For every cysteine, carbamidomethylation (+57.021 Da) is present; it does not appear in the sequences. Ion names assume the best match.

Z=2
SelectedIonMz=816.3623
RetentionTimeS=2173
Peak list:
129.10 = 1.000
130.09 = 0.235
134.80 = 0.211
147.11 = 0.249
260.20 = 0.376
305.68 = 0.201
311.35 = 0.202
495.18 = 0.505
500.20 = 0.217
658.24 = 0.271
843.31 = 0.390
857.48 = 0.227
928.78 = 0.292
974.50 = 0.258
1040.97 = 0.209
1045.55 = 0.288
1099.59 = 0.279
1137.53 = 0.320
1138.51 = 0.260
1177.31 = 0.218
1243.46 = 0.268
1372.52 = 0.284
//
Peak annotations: y1 +K = 147.11, y2 +I = 260.20, y10 = 1137.53, b4 = 495.18, b5 +Y = 658.24, b12 = 1372.52, y1-H2O = 129.10, y1-NH3 = 130.09
Peptide call: (+42.01)-ADEHYNAEEAAEIK
How sure: 90%
Mass error: -0.6 ppm; Protein's organism: Aspergillus brasiliensis; Observed mass: 1630.710 Da

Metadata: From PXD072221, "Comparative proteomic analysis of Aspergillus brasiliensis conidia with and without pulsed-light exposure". Taxon: Aspergillus brasiliensis CBS 101740. Protease used: trypsin. Note that the instrument was Q Exactive HF.